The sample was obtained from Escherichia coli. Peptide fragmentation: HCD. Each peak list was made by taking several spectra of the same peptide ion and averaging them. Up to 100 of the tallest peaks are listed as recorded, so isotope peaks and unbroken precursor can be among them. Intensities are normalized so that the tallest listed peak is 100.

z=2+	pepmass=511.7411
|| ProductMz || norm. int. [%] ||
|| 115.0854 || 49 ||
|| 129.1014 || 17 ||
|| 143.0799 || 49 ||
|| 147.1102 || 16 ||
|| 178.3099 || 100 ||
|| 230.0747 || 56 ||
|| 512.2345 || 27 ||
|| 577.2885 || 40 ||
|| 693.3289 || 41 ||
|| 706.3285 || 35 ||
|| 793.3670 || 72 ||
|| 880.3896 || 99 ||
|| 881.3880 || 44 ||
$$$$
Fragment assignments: a2 115.09; y1-H2O 129.10; b2 143.08; y1 147.11; y6 577.29; y7 706.33; y8 793.37; y9 880.39; y9 13C 881.39
Candidates, best first:
1) AASSENASSAK, 0.99
Mods: none | From protein: Alpha-2-macroglobulin (yfhM, P76578) | Protein positions: 39-49 | Protein's organism: Escherichia coli | Stretches of unproven order: N6-A10